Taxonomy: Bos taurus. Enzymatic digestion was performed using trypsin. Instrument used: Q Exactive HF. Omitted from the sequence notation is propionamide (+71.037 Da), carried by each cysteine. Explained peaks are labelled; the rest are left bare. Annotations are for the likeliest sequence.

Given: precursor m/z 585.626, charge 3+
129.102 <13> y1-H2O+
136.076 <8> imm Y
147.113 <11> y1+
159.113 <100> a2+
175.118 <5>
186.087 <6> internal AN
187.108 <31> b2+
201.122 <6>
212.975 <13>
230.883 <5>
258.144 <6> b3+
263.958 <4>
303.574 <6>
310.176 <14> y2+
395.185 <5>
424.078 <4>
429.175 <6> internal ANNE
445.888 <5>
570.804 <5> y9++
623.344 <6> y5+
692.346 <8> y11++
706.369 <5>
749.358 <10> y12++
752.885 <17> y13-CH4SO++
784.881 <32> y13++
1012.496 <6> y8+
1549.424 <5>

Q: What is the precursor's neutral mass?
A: First m/z − 1.00728, then × 3: 1753.856 Da.

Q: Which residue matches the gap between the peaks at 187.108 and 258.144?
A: The interval measures 71.036 and matches alanine (A), residue mass 71.037.

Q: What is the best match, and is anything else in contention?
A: SVANNEKEIM[Oxidation]AEIYK, 99%